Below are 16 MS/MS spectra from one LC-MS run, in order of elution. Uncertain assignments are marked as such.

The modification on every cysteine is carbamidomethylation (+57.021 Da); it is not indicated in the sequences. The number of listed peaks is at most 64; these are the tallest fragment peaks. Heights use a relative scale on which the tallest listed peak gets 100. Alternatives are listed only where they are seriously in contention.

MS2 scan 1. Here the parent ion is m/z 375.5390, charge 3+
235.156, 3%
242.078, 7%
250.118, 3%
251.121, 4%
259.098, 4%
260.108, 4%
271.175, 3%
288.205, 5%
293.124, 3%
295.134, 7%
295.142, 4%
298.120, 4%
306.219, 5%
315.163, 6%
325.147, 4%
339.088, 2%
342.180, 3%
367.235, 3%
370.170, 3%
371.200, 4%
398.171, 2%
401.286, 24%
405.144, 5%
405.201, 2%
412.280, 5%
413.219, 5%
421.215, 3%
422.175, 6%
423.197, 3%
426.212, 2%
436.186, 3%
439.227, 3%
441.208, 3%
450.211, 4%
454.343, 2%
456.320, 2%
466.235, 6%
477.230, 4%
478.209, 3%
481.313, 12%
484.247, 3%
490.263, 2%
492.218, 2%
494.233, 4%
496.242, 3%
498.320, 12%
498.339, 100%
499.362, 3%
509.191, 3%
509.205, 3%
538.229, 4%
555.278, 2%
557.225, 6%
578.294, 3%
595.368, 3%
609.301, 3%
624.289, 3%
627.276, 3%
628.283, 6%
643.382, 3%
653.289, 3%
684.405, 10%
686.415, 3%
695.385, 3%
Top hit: AGS[-18.0106]DKADPLIR
Estimated confidence: 25%
Other contenders: AGSD[-18.0106]KADPLIR (15%)
Same sequence; the site is what is uncertain.
What each peak is for the first candidate:
m/z 288.205: y2 +IR
m/z 401.286: y3 +L
m/z 498.339: y4 +P
m/z 684.405: y6 +AD
m/z 441.208: b5
m/z 627.276: b7 +AD
m/z 271.175: y2-NH3
m/z 481.313: y4-NH3
m/z 490.263: y9-NH3++
m/z 423.197: b5-H2O
m/z 494.233: b6-H2O
m/z 242.078: internal GS[-18.0106]D
m/z 370.170: internal GS[-18.0106]DK

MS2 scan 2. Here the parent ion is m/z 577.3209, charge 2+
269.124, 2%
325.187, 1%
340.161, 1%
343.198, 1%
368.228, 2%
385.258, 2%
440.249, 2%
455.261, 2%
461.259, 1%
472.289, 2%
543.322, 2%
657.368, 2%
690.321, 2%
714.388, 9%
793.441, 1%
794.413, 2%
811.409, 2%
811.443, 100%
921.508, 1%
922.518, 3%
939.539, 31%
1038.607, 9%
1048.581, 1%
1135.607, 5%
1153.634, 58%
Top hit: DVKPGNASPLR
Estimated confidence: 99%
What each peak is:
m/z 385.258: y3 +PLR
m/z 472.289: y4 +S
m/z 543.322: y5 +A
m/z 657.368: y6 +N
m/z 714.388: y7 +G
m/z 811.443: y8 +P
m/z 939.539: y9 +K
m/z 1038.607: y10 +V
m/z 343.198: b3 +DVK
m/z 440.249: b4 +P
m/z 368.228: y3-NH3
m/z 455.261: y4-NH3
m/z 793.441: y8-H2O
m/z 794.413: y8-NH3
m/z 922.518: y9-NH3
m/z 325.187: b3-H2O
m/z 1153.634: p
m/z 269.124: internal PGN
m/z 340.161: internal PGNA

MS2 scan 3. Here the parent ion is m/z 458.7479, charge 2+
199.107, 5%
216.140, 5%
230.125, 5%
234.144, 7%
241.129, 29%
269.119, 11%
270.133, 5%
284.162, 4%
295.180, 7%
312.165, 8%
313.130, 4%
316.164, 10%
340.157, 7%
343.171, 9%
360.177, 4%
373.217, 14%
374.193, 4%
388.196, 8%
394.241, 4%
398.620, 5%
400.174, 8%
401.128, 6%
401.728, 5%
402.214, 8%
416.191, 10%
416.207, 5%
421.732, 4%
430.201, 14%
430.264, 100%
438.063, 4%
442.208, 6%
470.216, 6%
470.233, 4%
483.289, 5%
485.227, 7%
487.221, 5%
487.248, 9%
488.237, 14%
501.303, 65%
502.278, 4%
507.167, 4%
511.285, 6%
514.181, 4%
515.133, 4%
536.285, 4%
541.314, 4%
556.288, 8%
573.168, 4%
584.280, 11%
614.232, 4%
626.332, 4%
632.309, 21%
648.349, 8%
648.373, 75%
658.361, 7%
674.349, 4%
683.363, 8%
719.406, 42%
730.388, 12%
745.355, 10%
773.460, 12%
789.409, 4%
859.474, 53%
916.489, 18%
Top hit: GGT[-18.0106]AFAPVSK
Estimated confidence: 90%
What each peak is:
m/z 234.144: y2 +SK
m/z 430.264: y4 +PV
m/z 501.303: y5 +A
m/z 648.373: y6 +F
m/z 719.406: y7 +A
m/z 401.728: y8++ +T[-18.0106]
m/z 859.474: y9 +G
m/z 416.191: b5
m/z 487.221: b6 +A
m/z 584.280: b7 +P
m/z 683.363: b8 +V
m/z 483.289: y5-H2O
m/z 421.732: y9-NH3++
m/z 388.196: a5
m/z 556.288: a7
m/z 916.489: p
m/z 316.164: internal FAP

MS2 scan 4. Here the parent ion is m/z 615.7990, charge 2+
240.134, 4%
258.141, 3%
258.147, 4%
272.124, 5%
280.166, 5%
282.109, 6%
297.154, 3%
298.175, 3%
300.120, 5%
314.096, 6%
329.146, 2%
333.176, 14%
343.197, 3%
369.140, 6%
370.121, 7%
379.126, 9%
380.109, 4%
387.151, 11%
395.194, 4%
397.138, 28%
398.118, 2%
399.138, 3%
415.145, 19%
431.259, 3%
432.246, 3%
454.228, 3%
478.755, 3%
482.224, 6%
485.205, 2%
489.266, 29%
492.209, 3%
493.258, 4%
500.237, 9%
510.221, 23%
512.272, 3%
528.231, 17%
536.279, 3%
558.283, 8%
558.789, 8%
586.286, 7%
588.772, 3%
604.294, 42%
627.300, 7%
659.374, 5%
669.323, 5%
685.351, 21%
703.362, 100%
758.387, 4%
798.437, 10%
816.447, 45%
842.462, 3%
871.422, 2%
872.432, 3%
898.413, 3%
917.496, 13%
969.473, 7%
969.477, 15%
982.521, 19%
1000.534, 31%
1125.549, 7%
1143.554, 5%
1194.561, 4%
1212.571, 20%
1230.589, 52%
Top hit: DDT[-18.0106]TIVDGVGEK
Estimated confidence: 85%
What each peak is:
m/z 333.176: y3 +GEK
m/z 432.246: y4 +V
m/z 489.266: y5 +G
m/z 604.294: y6 +D
m/z 703.362: y7 +V
m/z 816.447: y8 +I
m/z 917.496: y9 +T
m/z 1000.534: y10 +T[-18.0106]
m/z 558.283: y11++ +D
m/z 314.096: b3 +DDT[-18.0106]
m/z 415.145: b4 +T
m/z 528.231: b5 +I
m/z 627.300: b6 +V
m/z 898.413: b9 +DGV
m/z 258.147: y2-H2O
m/z 586.286: y6-H2O
m/z 685.351: y7-H2O
m/z 798.437: y8-H2O
m/z 982.521: y10-H2O
m/z 397.138: b4-H2O
m/z 510.221: b5-H2O
m/z 387.151: a4
m/z 500.237: a5
m/z 1230.589: p
m/z 272.124: internal VDG
m/z 280.166: internal T[-18.0106]TI-H2O
m/z 282.109: internal DT[-18.0106]T-H2O
m/z 298.175: internal T[-18.0106]TI
m/z 300.120: internal DT[-18.0106]T
m/z 329.146: internal DGVG
m/z 558.789: y11++ isotope

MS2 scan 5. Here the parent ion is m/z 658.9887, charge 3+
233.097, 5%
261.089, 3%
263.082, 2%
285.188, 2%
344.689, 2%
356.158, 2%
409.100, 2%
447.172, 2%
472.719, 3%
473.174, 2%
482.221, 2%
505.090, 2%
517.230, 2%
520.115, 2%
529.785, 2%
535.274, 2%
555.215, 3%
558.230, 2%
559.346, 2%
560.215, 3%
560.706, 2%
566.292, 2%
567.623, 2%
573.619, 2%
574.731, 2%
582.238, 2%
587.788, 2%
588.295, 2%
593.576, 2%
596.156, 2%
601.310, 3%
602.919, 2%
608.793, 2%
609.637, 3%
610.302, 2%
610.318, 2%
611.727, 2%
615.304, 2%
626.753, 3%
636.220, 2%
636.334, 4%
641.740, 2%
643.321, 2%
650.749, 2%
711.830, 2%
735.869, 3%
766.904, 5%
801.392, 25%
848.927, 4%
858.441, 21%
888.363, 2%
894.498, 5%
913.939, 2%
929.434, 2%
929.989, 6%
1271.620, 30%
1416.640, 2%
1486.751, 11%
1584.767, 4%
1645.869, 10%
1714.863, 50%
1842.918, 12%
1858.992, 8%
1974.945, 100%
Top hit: MQIDSKPEELDEIDRR as its M+1 isotope
Estimated confidence: 30%
What each peak is:
m/z 344.689: y5++
m/z 587.788: y9++
m/z 1271.620: y10 +P
m/z 1486.751: y12 +SK
m/z 801.392: y13++ +D
m/z 1714.863: y14 +I
m/z 1842.918: y15 +Q
m/z 929.434: b8
m/z 848.927: y14-H2O++
m/z 588.295: y9++ isotope

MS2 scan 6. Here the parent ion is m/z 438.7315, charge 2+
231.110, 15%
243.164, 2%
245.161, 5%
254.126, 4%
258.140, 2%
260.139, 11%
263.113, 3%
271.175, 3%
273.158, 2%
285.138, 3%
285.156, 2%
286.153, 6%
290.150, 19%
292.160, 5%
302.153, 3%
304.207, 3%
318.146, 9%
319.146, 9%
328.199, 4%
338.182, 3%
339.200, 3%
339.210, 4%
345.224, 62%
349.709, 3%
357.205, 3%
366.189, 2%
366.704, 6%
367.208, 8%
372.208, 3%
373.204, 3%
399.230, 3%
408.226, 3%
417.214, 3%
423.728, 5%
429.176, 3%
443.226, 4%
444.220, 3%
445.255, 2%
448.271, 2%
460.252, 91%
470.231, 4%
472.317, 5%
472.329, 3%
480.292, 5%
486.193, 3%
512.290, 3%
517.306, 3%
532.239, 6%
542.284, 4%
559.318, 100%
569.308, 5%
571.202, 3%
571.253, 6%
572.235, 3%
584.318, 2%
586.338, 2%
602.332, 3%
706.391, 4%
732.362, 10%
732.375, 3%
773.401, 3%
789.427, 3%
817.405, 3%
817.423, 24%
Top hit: ST[-18.0106]FVDGLR
Estimated confidence: 70%
Other contenders: S[-18.0106]TFVDGLR (20%)
Same sequence; the site is what is uncertain.
What each peak is for the first candidate:
m/z 345.224: y3 +GLR
m/z 460.252: y4 +D
m/z 559.318: y5 +V
m/z 706.391: y6 +F
m/z 789.427: y7 +T[-18.0106]
m/z 318.146: b3 +ST[-18.0106]F
m/z 417.214: b4 +V
m/z 532.239: b5 +D
m/z 271.175: y2-NH3
m/z 328.199: y3-NH3
m/z 443.226: y4-NH3
m/z 571.253: b6-H2O
m/z 290.150: a3

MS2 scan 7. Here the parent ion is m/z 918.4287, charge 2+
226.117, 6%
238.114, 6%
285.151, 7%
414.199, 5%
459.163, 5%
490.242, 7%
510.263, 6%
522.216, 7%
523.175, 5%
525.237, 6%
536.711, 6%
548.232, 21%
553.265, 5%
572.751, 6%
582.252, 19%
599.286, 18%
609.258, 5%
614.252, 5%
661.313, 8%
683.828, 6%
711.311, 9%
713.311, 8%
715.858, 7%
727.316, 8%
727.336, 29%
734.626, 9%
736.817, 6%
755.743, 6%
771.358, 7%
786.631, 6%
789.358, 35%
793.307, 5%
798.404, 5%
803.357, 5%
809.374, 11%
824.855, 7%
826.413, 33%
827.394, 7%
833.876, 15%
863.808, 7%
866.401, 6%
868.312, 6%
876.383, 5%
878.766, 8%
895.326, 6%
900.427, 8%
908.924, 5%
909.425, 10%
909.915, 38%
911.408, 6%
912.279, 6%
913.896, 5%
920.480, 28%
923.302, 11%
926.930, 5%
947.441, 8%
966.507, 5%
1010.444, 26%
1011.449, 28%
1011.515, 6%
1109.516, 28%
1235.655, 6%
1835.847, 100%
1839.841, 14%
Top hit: GLNEGQQVGYELEQ[+0.9840]DR
Estimated confidence: 80%
What each peak is:
m/z 548.232: y4
m/z 661.313: y5 +L
m/z 1010.444: y8 +GYE
m/z 1109.516: y9 +V
m/z 285.151: b3 +GLN
m/z 414.199: b4 +E
m/z 599.286: b6 +GQ
m/z 727.336: b7 +Q
m/z 826.413: b8 +V
m/z 824.855: y14-NH3++
m/z 582.252: b6-NH3
m/z 809.374: b8-NH3
m/z 866.401: b9-NH3
m/z 909.425: p-H2O++
m/z 909.915: p-NH3++
m/z 1835.847: p
m/z 1011.449: y8 isotope

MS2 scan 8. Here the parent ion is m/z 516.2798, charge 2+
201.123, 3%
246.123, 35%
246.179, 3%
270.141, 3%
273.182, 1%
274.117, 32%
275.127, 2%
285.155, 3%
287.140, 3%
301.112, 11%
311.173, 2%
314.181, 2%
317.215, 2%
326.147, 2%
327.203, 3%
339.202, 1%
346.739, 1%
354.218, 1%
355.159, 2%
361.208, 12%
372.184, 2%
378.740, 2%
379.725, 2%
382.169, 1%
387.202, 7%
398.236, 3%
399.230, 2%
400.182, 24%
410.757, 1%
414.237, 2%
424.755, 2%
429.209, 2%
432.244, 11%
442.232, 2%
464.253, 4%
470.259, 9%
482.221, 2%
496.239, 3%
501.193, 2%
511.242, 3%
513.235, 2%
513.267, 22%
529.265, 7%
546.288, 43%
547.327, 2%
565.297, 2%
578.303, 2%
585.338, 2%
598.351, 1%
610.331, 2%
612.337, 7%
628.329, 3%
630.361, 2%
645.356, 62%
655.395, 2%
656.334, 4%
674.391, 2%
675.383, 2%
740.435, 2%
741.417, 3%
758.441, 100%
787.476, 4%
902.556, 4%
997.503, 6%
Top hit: SWLVNADVK
Estimated confidence: 99%
What each peak is:
m/z 246.179: y2 +VK
m/z 361.208: y3 +D
m/z 432.244: y4 +A
m/z 546.288: y5 +N
m/z 645.356: y6 +V
m/z 758.441: y7 +L
m/z 379.725: y7++
m/z 274.117: b2 +SW
m/z 387.202: b3 +L
m/z 414.237: y4-H2O
m/z 529.265: y5-NH3
m/z 628.329: y6-NH3
m/z 740.435: y7-H2O
m/z 741.417: y7-NH3
m/z 464.253: y8-NH3++
m/z 246.123: a2
m/z 285.155: internal VNA
m/z 301.112: internal NAD
m/z 327.203: internal LVN
m/z 398.236: internal LVNA
m/z 400.182: internal VNAD

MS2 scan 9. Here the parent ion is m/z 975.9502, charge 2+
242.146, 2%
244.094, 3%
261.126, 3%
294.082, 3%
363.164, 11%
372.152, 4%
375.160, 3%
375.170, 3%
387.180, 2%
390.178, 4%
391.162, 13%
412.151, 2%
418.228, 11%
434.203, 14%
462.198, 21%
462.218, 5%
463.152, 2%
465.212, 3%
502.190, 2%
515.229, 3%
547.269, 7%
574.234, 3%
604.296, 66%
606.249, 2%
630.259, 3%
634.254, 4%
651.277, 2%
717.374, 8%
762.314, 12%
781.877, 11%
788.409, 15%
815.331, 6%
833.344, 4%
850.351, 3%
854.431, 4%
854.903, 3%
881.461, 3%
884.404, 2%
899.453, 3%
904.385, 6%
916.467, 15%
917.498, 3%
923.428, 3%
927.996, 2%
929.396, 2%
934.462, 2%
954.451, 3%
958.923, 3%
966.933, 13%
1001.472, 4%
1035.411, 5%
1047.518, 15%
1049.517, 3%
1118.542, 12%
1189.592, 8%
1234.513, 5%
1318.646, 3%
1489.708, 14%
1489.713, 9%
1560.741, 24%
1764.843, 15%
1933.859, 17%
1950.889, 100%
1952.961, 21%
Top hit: DAGFAN[+0.9840]GQAAMQAIGEGDVK
Estimated confidence: 90%
Other contenders: DAGFANGQ[+0.9840]AAMQAIGEGDVK (10%)
Same sequence; the site is what is uncertain.
What each peak is for the first candidate:
m/z 418.228: y4
m/z 547.269: y5 +E
m/z 604.296: y6 +G
m/z 717.374: y7 +I
m/z 788.409: y8 +A
m/z 916.467: y9 +Q
m/z 1047.518: y10 +M
m/z 1118.542: y11 +A
m/z 1189.592: y12 +A
m/z 1489.708: y15 +N[+0.9840]GQ
m/z 1560.741: y16 +A
m/z 1764.843: y18 +GF
m/z 244.094: b3 +DAG
m/z 391.162: b4 +F
m/z 462.198: b5 +A
m/z 634.254: b7 +N[+0.9840]G
m/z 762.314: b8 +Q
m/z 833.344: b9 +A
m/z 904.385: b10 +A
m/z 1035.411: b11 +M
m/z 1234.513: b13 +QA
m/z 899.453: y9-NH3
m/z 815.331: b9-H2O
m/z 363.164: a4
m/z 434.203: a5
m/z 606.249: a7
m/z 966.933: p-H2O++
m/z 1950.889: p
m/z 372.152: internal AN[+0.9840]GQ

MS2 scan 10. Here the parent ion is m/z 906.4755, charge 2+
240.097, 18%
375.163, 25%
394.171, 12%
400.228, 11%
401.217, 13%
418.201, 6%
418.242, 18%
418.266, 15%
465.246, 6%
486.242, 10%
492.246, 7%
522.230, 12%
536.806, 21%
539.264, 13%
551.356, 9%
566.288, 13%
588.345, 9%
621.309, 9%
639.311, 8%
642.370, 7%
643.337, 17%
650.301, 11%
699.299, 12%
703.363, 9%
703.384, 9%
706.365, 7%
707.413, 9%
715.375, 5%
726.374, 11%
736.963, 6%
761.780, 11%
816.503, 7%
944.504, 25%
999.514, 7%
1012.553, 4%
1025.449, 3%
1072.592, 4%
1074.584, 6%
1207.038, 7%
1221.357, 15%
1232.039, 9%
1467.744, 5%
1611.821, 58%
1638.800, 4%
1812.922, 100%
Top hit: TVSGFFTQQLN[+0.9840]GLKDR
Estimated confidence: 85%
What each peak is:
m/z 418.242: y3 +KDR
m/z 588.345: y5 +GL
m/z 703.363: y6 +N[+0.9840]
m/z 944.504: y8 +QL
m/z 1072.592: y9 +Q
m/z 1467.744: y12 +FFT
m/z 1611.821: y14 +SG
m/z 492.246: b5
m/z 639.311: b6 +F
m/z 400.228: y3-H2O
m/z 401.217: y3-NH3
m/z 621.309: b6-H2O

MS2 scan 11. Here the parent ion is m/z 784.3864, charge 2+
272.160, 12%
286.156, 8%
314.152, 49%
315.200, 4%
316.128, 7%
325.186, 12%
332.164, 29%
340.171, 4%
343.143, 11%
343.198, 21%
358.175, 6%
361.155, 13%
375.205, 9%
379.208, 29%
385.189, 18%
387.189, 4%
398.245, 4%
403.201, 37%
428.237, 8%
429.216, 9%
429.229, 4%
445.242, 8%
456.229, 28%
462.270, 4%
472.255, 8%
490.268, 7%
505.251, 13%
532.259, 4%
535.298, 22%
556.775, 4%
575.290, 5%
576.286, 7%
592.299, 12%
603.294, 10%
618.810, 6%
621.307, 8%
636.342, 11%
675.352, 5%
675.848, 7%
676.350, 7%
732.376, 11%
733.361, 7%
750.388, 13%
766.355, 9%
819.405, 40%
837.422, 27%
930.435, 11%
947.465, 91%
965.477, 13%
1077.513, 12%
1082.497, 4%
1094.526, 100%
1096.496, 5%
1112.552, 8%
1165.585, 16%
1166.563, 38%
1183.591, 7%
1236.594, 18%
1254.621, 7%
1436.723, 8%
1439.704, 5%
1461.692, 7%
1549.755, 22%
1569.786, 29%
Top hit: MSLAAFQS[-18.0106]NTGVGFR
Estimated confidence: 90%
What each peak is:
m/z 379.208: y3 +GFR
m/z 535.298: y5 +GV
m/z 636.342: y6 +T
m/z 750.388: y7 +N
m/z 819.405: y8 +S[-18.0106]
m/z 947.465: y9 +Q
m/z 1094.526: y10 +F
m/z 1165.585: y11 +A
m/z 1236.594: y12 +A
m/z 618.810: y12++
m/z 675.352: y13++ +L
m/z 1436.723: y14 +S
m/z 332.164: b3 +MSL
m/z 403.201: b4 +A
m/z 621.307: b6 +AF
m/z 732.376: y7-H2O
m/z 733.361: y7-NH3
m/z 930.435: y9-NH3
m/z 1077.513: y10-NH3
m/z 314.152: b3-H2O
m/z 385.189: b4-H2O
m/z 456.229: b5-H2O
m/z 603.294: b6-H2O
m/z 375.205: a4
m/z 272.160: internal SLA
m/z 343.198: internal SLAA
m/z 675.848: y13++ isotope
m/z 676.350: y13++ 2nd isotope

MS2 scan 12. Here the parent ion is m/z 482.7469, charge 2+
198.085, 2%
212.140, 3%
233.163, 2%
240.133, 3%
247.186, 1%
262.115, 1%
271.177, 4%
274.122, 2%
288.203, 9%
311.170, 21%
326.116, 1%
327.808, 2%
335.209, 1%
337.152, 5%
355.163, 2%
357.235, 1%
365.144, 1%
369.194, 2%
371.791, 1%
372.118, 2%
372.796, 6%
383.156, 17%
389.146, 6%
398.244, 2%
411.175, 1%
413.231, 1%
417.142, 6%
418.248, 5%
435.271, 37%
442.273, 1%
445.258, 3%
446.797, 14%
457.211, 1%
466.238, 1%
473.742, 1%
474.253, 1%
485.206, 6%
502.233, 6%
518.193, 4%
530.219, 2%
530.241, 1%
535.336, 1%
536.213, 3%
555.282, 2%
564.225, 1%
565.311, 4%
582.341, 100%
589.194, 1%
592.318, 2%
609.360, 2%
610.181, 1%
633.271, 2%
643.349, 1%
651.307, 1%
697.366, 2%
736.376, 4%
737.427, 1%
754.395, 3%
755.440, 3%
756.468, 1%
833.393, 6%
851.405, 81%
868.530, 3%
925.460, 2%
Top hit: LD[-18.0106]GDFFLR
Estimated confidence: 90%
What each peak is:
m/z 288.203: y2 +LR
m/z 435.271: y3 +F
m/z 582.341: y4 +F
m/z 697.366: y5 +D
m/z 754.395: y6 +G
m/z 851.405: y7 +D[-18.0106]
m/z 383.156: b4
m/z 530.219: b5 +F
m/z 271.177: y2-NH3
m/z 418.248: y3-NH3
m/z 565.311: y4-NH3
m/z 736.376: y6-H2O
m/z 833.393: y7-H2O
m/z 365.144: b4-H2O
m/z 240.133: a3
m/z 355.163: a4
m/z 502.233: a5
m/z 473.742: p-H2O++
m/z 417.142: internal D[-18.0106]GDF

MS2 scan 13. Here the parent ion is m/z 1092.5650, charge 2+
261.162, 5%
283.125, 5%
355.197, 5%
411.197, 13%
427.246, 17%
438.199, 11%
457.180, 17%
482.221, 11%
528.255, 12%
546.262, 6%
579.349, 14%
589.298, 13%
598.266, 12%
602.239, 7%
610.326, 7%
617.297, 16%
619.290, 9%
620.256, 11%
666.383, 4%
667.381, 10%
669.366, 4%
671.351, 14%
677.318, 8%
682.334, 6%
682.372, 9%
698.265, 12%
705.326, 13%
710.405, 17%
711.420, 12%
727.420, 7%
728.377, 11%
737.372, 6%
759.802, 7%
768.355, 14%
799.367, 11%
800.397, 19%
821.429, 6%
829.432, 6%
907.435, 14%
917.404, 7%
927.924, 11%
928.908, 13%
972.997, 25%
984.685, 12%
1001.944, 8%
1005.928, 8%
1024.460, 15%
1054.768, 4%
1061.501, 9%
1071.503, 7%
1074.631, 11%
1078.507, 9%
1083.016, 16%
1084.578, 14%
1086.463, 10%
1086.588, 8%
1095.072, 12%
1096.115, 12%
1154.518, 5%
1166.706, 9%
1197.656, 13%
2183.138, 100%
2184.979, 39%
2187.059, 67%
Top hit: M[+15.9949]VELGASPANITGVVGPCIGPK as its M+1 isotope
Estimated confidence: 75%
What each peak is:
m/z 671.351: y6
m/z 728.377: y7 +G
m/z 1084.578: y11
m/z 1197.656: y12 +I
m/z 546.262: b5
m/z 617.297: b6 +A
m/z 528.255: b5-H2O
m/z 589.298: a6

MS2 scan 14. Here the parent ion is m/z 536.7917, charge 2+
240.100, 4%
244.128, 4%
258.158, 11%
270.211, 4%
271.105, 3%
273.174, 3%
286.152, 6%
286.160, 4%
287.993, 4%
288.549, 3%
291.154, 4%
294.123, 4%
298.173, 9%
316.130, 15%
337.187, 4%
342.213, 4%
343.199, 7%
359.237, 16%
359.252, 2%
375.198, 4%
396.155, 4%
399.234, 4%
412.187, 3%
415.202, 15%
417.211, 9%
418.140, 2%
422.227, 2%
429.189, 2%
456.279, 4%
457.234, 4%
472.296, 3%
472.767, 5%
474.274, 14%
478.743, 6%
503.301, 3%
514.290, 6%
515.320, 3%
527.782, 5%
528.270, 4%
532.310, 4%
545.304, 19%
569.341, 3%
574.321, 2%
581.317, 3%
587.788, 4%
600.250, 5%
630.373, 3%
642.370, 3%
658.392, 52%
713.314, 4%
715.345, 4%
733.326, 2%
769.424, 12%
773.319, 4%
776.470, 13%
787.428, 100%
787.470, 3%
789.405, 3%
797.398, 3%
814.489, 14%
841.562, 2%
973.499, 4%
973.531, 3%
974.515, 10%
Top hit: VWELADLAR
Estimated confidence: 99%
What each peak is:
m/z 359.237: y3 +LAR
m/z 474.274: y4 +D
m/z 545.304: y5 +A
m/z 658.392: y6 +L
m/z 787.428: y7 +E
m/z 973.499: y8 +W
m/z 286.152: b2 +VW
m/z 415.202: b3 +E
m/z 342.213: y3-NH3
m/z 457.234: y4-NH3
m/z 769.424: y7-H2O
m/z 478.743: y8-NH3++
m/z 581.317: b5-H2O
m/z 258.158: a2
m/z 527.782: p-H2O++
m/z 528.270: p-NH3++
m/z 316.130: internal WE

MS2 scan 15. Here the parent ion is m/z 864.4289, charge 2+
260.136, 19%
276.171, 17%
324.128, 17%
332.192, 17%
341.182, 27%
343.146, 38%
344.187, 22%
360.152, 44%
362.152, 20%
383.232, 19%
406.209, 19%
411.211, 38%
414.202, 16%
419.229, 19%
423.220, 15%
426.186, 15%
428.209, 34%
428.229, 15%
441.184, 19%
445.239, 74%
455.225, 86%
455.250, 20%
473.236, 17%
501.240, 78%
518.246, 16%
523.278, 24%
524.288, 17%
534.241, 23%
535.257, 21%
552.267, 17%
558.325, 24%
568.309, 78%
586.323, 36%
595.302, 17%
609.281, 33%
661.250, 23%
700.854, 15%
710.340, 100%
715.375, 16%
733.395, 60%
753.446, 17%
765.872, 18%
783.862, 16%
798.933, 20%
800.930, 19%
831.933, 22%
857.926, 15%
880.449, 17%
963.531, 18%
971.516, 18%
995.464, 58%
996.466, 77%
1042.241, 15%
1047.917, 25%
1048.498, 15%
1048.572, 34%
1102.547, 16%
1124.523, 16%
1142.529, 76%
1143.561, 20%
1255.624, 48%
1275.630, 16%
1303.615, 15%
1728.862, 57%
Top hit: SGQSILFDGLTGEQ[+0.9840]FK
Estimated confidence: 95%
What each peak is:
m/z 423.220: y3 +Q[+0.9840]FK
m/z 552.267: y4 +E
m/z 609.281: y5 +G
m/z 710.340: y6 +T
m/z 880.449: y8 +GL
m/z 995.464: y9 +D
m/z 1142.529: y10 +F
m/z 1255.624: y11 +L
m/z 360.152: b4
m/z 473.236: b5 +I
m/z 586.323: b6 +L
m/z 733.395: b7 +F
m/z 276.171: y2-H2O
m/z 1124.523: y10-H2O
m/z 455.225: b5-H2O
m/z 568.309: b6-H2O
m/z 715.375: b7-H2O
m/z 1102.547: b11-NH3
m/z 445.239: a5
m/z 558.325: a6

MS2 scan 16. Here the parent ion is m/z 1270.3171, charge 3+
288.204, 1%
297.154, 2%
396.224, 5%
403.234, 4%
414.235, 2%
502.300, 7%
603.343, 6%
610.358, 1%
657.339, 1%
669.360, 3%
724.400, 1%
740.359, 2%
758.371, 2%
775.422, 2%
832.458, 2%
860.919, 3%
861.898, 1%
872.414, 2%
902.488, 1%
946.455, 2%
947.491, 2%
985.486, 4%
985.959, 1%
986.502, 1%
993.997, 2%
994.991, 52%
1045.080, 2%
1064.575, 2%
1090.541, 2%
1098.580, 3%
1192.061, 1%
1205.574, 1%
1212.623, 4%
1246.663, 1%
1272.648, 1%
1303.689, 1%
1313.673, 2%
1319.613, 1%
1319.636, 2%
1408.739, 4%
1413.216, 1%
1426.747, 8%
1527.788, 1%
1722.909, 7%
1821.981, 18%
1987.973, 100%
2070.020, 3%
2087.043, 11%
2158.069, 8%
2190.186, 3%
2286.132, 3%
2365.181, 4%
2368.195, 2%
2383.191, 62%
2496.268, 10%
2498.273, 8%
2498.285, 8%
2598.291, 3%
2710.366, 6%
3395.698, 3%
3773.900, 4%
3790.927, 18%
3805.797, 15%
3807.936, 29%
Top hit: ASGVVNTENLLNTLPQAVPGITSNVNN[+0.9840]GSNGTATVDLR
Estimated confidence: 55%
Other contenders: ASGVVNTENLLNTLPQAVPGITSNVNNGSN[+0.9840]GTATVDLR (40%)
Same sequence; the site is what is uncertain.
What each peak is for the first candidate:
m/z 288.204: y2 +LR
m/z 403.234: y3 +D
m/z 502.300: y4 +V
m/z 603.343: y5 +T
m/z 775.422: y7 +TA
m/z 832.458: y8 +G
m/z 1090.541: y11 +GSN
m/z 1205.574: y12 +N[+0.9840]
m/z 1319.613: y13 +N
m/z 860.919: y17++
m/z 1987.973: y20 +PGI
m/z 2087.043: y21 +V
m/z 2158.069: y22 +A
m/z 2286.132: y23 +Q
m/z 2383.191: y24 +P
m/z 2496.268: y25 +L
m/z 3395.698: y33
m/z 414.235: b5
m/z 758.371: b8 +NTE
m/z 872.414: b9 +N
m/z 985.486: b10 +L
m/z 1098.580: b11 +L
m/z 1212.623: b12 +N
m/z 1313.673: b13 +T
m/z 1426.747: b14 +L
m/z 1722.909: b17 +PQA
m/z 1821.981: b18 +V
m/z 2190.186: b22
m/z 2070.020: y21-NH3
m/z 2365.181: y24-H2O
m/z 297.154: b4-H2O
m/z 396.224: b5-H2O
m/z 740.359: b8-H2O
m/z 1408.739: b14-H2O

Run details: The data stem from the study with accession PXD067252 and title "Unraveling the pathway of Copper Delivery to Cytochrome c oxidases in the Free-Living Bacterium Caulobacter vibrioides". The specimen is from Caulobacter vibrioides NA1000. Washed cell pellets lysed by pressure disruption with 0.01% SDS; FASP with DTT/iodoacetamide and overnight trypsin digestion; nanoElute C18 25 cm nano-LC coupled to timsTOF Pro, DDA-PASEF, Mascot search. Sample conditions: strain: NA1000; material: whole cells. Digested with trypsin. Data were collected on timsTOF Pro.